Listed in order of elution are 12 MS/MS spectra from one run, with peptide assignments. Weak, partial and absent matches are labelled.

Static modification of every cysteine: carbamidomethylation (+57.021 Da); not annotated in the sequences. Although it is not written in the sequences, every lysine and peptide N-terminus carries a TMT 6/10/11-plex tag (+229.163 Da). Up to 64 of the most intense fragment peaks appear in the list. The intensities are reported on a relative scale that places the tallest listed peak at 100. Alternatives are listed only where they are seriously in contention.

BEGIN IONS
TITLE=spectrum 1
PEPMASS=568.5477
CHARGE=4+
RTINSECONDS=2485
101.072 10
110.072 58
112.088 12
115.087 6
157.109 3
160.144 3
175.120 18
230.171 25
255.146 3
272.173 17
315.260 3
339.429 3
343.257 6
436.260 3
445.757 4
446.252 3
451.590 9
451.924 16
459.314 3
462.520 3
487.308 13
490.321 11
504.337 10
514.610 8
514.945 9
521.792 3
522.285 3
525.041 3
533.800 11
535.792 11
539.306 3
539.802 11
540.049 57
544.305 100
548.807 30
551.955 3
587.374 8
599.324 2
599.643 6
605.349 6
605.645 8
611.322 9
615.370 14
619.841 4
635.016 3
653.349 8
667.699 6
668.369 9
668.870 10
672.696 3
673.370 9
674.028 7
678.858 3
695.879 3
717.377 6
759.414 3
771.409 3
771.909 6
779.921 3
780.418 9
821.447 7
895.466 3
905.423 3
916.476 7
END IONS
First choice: LGSQHS(ph)PGRTASLNQRPR, highly likely
Bonds covered: 7 of 17 | Order taken from the database: G2-S3, H5-S6, P7-R9, T10-R16
Fragment matches:
101.072 imm(Q)
110.072 imm(H)
112.088 imm(R-17)
157.109 y1-18
175.120 y1
230.171 whole tag
255.146 y2-17
272.173 y2
315.260 a1
343.257 b1
451.590 y12(3+)
459.314 a3
487.308 b3
521.792 y9(2+)
539.306 y4-17
587.374 a4
615.370 b4
619.841 y11-17(2+)
653.349 y5-17
668.369 y12-17(2+)
668.870 y12-17(2+)+i
695.879 b12-98(2+)
779.921 y14-98(2+)
821.447 b6-98

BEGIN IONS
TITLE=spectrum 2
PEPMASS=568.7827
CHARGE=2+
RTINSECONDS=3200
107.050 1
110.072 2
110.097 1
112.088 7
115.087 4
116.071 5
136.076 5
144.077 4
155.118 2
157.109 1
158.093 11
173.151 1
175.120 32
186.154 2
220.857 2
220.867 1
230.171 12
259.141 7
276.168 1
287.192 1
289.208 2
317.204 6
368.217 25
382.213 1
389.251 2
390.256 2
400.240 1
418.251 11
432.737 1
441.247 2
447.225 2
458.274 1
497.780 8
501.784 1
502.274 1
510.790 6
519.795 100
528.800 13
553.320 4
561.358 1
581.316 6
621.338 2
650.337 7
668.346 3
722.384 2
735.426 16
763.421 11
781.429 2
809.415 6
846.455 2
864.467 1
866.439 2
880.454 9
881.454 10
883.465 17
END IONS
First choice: STYS(ph)LTR, almost certain
Bonds covered: 6 of 6 | Order taken from the database: none
Fragment matches:
112.088 imm(R-17)
136.076 imm(Y)
157.109 y1-18
158.093 y1-17
175.120 y1
230.171 whole tag
259.141 y2-17
276.168 y2
289.208 a1
317.204 b1
389.251 y3
390.256 a2
400.240 b2-18
418.251 b2
458.274 y4-98
519.795 precursor-98(2+)
553.320 a3
581.316 b3
621.338 y5-98
650.337 b4-98
722.384 y6-98
763.421 b5-98
864.467 b6-98

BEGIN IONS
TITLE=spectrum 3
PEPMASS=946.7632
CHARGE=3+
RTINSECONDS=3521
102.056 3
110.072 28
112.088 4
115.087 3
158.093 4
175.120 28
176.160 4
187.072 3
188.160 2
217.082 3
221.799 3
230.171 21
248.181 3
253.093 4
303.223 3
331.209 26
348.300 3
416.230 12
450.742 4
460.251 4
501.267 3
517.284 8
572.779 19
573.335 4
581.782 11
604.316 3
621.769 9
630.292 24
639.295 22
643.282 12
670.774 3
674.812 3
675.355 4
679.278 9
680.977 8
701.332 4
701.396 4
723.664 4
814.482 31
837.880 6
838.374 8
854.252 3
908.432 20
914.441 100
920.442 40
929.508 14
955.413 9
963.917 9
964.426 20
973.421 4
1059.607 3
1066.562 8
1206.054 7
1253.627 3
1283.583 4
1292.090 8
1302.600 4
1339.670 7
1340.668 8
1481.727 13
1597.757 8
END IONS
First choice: TGESARS(ph)EDDAASGEHDIQIEGVR, almost certain
Bonds covered: 15 of 23 | Order taken from the database: T1-E3, S7-D9, S13-E15, G22-V23
Fragment matches:
102.056 imm(E)
110.072 imm(H)
112.088 imm(R-17)
158.093 y1-17
175.120 y1
187.072 GE internal
217.082 ES internal
230.171 whole tag
253.093 HD internal
303.223 a1
331.209 y3
416.230 b6(2+)
450.742 b7-98(2+)
460.251 y4
517.284 b3
572.779 b9-98(2+)
573.335 y5
604.316 b4
621.769 b9(2+)
630.292 b10-98(2+)
670.774 b10-17(2+)
675.355 b5
679.278 b10(2+)
701.332 b12-98(2+)
701.396 y6
814.482 y7
837.880 b15-98(2+)
929.508 y8
963.917 b17-98(2+)
964.426 b17-98(2+)+i
1066.562 y9
1283.583 b23-98(2+)
1339.670 y12
1340.668 y12+i
1481.727 y14

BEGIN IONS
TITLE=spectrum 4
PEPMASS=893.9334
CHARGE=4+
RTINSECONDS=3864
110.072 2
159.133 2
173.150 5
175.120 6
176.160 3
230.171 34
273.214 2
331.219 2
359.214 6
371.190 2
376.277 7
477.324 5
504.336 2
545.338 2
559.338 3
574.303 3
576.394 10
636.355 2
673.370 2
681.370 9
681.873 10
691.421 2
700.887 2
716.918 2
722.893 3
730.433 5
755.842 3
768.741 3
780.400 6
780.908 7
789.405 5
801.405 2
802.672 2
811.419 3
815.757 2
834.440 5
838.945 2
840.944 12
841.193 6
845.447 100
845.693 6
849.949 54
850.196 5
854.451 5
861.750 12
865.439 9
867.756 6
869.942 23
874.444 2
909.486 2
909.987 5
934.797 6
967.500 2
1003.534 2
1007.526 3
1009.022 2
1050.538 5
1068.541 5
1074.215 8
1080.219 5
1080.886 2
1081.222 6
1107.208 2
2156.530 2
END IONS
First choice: ETNVSKEDT(ph)DQEEKAS(ph)NEDVTK, highly likely
Bonds covered: 9 of 21 | Order taken from the database: T2-N3, S5-K6, E7-D8, T9-E18
Fragment matches:
230.171 whole tag
331.219 a1
359.214 b1
376.277 y1
477.324 y2
559.338 b6(2+)
574.303 b3
576.394 y3
673.370 b4
681.370 b8(2+)
681.873 b8(2+)+i
691.421 y4
722.893 b9-98(2+)
780.400 b10-98(2+)
780.908 b10-98(2+)+i
909.486 y12-98(2+)
1003.534 y7-98

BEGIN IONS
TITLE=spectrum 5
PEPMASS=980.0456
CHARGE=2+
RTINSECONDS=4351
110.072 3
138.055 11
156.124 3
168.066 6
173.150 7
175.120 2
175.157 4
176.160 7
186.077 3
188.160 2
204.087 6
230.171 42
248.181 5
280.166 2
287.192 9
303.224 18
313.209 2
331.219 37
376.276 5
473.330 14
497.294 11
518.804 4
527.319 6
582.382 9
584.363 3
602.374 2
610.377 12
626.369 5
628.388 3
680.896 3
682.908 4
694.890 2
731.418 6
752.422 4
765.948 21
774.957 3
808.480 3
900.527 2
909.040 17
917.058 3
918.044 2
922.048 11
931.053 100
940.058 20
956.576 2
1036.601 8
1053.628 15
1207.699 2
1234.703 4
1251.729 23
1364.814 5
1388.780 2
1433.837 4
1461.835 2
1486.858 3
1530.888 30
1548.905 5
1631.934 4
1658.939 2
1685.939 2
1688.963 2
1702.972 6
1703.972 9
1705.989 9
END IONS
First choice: TPS(ph)LPTPPTREPK, almost certain
Bonds covered: 8 of 12 | Order taken from the database: P2-S3, P5-T6, P8-R10
Fragment matches:
230.171 whole tag
303.224 a1
331.219 b1
376.276 y1
473.330 y2
497.294 b3-98
518.804 y7-17(2+)
527.319 y7(2+)
584.363 y3-18
602.374 y3
610.377 b4-98
626.369 y9(2+)
682.908 y10(2+)
694.890 b11-98(2+)
765.948 y12-98(2+)
808.480 b6-98
931.053 precursor-98(2+)
956.576 y6
1036.601 y7-17
1053.628 y7
1234.703 y9-17
1251.729 y9
1364.814 y10
1388.780 b11-98
1433.837 y11-98
1530.888 y12-98

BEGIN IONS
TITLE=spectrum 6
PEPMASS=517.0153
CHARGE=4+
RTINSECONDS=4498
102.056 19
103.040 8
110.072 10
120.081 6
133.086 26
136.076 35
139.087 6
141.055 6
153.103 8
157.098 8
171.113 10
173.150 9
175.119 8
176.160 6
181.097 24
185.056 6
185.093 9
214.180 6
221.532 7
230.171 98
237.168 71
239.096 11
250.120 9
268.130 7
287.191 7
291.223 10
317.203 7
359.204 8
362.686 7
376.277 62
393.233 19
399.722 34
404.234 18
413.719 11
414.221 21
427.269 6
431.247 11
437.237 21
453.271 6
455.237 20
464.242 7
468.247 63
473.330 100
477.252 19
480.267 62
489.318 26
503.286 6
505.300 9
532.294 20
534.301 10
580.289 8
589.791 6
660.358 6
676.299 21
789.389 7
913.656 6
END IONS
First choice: YSPTS(ph)PTYSPTTPK, about even; else YSPTSPTYS(ph)PTTPK, less likely; else YSPTSPTYSPTT(ph)PK, less likely
Too few site-determining ions to place the modification firmly.
Fragment matches for the first candidate:
136.076 imm(Y)
230.171 whole tag
237.168 y2(2+)
376.277 y1
393.233 b1
473.330 y2
480.267 b2
660.358 b4-18

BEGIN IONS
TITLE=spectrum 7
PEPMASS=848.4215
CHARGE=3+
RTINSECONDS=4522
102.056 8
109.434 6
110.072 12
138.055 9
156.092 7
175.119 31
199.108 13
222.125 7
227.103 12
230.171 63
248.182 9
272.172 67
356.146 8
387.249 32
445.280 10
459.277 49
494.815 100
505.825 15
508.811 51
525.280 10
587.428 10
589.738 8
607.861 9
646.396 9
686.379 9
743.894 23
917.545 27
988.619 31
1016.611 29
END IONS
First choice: KGESGVPEEDTGLYPSS(ph)PR, highly likely; else KGESGVPEEDTGLYPS(ph)SPR, less likely
Too few site-determining ions to place the modification firmly.
Bonds covered: 8 of 18 | Order taken from the database: G2-E3, S4-G5, P7-E9, T11-S17
Fragment matches for the first candidate:
102.056 imm(E)
175.119 y1
199.108 PE-28 internal
227.103 PE internal
230.171 whole tag
272.172 y2
356.146 PEE internal
387.249 b3(2+)
459.277 b5(2+)
508.811 b6(2+)
525.280 y5-98
587.428 b1
686.379 b9(2+)
743.894 b10(2+)
917.545 b5
988.619 a6
1016.611 b6

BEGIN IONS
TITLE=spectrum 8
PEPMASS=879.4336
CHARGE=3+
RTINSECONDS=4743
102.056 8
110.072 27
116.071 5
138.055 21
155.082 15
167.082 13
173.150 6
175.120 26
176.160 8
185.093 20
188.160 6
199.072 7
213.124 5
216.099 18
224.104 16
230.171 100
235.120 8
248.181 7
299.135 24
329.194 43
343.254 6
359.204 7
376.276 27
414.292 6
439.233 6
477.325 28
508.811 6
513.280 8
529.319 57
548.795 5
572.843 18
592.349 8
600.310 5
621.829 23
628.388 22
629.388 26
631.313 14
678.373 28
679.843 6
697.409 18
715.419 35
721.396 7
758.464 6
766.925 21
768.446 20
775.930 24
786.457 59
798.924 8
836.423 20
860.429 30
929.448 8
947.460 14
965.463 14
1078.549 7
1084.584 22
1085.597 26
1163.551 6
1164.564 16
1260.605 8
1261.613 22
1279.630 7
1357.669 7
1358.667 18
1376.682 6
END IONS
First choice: LADVSAPSGGPPPPHS(ph)PYSGPPSR, almost certain
Bonds covered: 12 of 23 | Order taken from the database: P7-G10, P11-S16, P17-Y18, G20-P21, P22-S23
Fragment matches:
110.072 imm(H)
175.120 y1
230.171 whole tag
299.135 PSGG internal
343.254 b1
359.204 y3
414.292 b2
439.233 y4-17
513.280 y5
529.319 b3
600.310 y6
628.388 b4
697.409 b5-18
715.419 b5
758.464 a6
768.446 b6-18
786.457 b6
860.429 y8
929.448 y9-98
1084.584 b10
1163.551 y11-98
1260.605 y12-98
1357.669 y13-98

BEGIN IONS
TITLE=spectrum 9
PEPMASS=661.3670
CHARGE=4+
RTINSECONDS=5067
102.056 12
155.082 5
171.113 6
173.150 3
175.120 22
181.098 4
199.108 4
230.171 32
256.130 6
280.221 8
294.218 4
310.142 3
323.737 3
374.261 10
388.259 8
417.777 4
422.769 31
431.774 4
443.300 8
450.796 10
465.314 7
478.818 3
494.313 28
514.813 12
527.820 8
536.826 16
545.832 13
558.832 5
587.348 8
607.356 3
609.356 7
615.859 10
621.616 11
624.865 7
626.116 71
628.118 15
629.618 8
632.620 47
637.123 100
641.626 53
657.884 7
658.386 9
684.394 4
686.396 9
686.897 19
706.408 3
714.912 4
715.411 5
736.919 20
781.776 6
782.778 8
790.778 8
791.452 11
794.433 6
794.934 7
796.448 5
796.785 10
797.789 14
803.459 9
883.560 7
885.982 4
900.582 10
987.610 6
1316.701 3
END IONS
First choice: KSTS(ph)IDTGPTESPASLKR, highly likely; else KS(ph)TSIDTGPTESPASLKR, less likely
Too few site-determining ions to place the modification firmly.
Bonds covered: 11 of 17 | Order taken from the database: S2-T3, S4-I5, P13-K17
Fragment matches for the first candidate:
102.056 imm(E)
175.120 y1
230.171 whole tag
256.130 TGP internal
294.218 b1(2+)
388.259 b3(2+)
422.769 b4-98(2+)
450.796 y6(2+)
494.313 y7(2+)
536.826 b6-98(2+)
558.832 y8(2+)
587.348 b7-98(2+)
609.356 y9(2+)
615.859 b8-98(2+)
657.884 y10(2+)
658.386 y10(2+)+i
686.396 y11(2+)
714.912 b10-98(2+)
715.411 b10-98(2+)+i
736.919 y12(2+)
794.433 y13(2+)
794.934 y13(2+)+i
883.560 y6-17
900.582 y6
987.610 y7

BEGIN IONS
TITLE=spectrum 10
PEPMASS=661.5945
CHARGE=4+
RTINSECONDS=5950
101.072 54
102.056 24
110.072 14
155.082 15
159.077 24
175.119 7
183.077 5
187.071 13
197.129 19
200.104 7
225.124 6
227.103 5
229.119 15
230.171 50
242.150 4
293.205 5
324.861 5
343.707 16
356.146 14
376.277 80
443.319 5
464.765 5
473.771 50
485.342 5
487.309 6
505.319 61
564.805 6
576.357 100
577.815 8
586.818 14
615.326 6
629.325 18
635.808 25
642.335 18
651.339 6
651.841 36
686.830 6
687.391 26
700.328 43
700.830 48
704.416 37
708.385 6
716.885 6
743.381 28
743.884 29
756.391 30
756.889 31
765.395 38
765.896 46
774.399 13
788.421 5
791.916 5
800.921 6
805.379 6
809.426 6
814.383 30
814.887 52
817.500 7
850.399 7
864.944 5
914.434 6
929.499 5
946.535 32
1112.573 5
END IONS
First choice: VRQYTS(ph)PEEIDAQLQAEK, more likely than not; else VRQYT(ph)SPEEIDAQLQAEK, less likely
Too few site-determining ions to place the modification firmly.
Fragment matches for the first candidate:
101.072 imm(Q)
102.056 imm(E)
159.077 DA-28 internal
187.071 DA internal
200.104 AQ internal
227.103 PE internal
229.119 ID internal
230.171 whole tag
242.150 QL internal
343.707 y4-18(2+)
356.146 PEE internal
376.277 y1
473.771 b6-98(2+)
485.342 b2
487.309 y2-18
505.319 y2
576.357 y3
586.818 b8-98(2+)
635.808 b8(2+)
651.339 b9-98(2+)
700.328 b9(2+)
700.830 b9(2+)+i
704.416 y4
743.381 y11-17(2+)
743.884 y11-17(2+)+i
765.395 b11-98(2+)
765.896 b11-98(2+)+i
791.916 y12-17(2+)
800.921 b12-98(2+)
805.379 b11-18(2+)
814.383 b11(2+)
814.887 b11(2+)+i
817.500 y5
864.944 b13-98(2+)
946.535 b6-98

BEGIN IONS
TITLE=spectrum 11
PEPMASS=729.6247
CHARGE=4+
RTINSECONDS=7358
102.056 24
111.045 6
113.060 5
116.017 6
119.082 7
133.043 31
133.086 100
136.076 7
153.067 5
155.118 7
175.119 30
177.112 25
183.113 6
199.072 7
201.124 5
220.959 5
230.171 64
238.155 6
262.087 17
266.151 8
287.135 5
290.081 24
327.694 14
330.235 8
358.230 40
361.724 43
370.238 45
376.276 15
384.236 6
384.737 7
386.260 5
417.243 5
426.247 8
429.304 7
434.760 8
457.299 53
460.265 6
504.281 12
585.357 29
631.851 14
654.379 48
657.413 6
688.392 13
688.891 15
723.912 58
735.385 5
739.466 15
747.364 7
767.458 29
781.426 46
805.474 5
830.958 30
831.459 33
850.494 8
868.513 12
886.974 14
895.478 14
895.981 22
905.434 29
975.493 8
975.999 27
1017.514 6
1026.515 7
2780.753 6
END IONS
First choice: QVQS(ph)LTCEVDALKGTNESLER, almost certain
Bonds covered: 15 of 20 | Order taken from the database: S4-T6, G14-T15, N16-E17, L19-E20
Fragment matches:
102.056 imm(E)
133.043 imm(C(cam))
175.119 y1
183.113 SL-18 internal
201.124 SL internal
230.171 whole tag
262.087 TC internal
287.135 y2-17
290.081 CE internal
330.235 a1
358.230 b1
417.243 y3
429.304 a2
457.299 b2
504.281 y4
585.357 b3
631.851 y9(2+)
654.379 b4-98
657.413 DALK internal
688.392 y10(2+)
688.891 y10(2+)+i
723.912 y11(2+)
747.364 y6
767.458 b5-98
781.426 y12(2+)
830.958 y13(2+)
831.459 y13(2+)+i
868.513 b6-98
886.974 y14-17(2+)
895.478 y14(2+)
895.981 y14(2+)+i
905.434 y8
975.493 y15(2+)
1017.514 y16-17(2+)

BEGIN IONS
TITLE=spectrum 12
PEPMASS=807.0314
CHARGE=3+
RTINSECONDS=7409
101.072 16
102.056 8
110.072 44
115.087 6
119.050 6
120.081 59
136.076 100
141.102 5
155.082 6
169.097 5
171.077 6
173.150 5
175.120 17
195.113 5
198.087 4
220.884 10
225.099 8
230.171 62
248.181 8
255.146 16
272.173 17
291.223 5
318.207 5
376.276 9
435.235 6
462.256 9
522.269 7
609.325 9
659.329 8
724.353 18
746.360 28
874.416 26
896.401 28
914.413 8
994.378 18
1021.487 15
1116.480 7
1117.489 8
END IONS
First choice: YS(ph)FDGDYGALFQSHSYPR, almost certain
Bonds covered: 9 of 17 | Order taken from the database: Y1-D6, Y7-L10
Fragment matches:
101.072 imm(Q)
110.072 imm(H)
120.081 imm(F)
136.076 imm(Y)
175.120 y1
225.099 SH internal
230.171 whole tag
255.146 y2-17
272.173 y2
435.235 y3
462.256 b2-98
522.269 y4
609.325 b3-98
659.329 y5
724.353 b4-98
746.360 y6
874.416 y7
896.401 b6-98
994.378 b6
1021.487 y8
1116.480 b8-98
1117.489 b8-98+i

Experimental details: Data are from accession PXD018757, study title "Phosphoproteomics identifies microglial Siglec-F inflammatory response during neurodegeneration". The specimen is from Mus musculus. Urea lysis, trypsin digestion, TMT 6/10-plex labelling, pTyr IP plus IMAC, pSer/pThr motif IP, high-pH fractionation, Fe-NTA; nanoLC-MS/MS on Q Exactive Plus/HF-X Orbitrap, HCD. Experimental condition: method: TMT labelled, phosphopeptide enrichment, LC-MS/MS. Enzyme used for proteolysis: trypsin. Method used for fragmentation: HCD.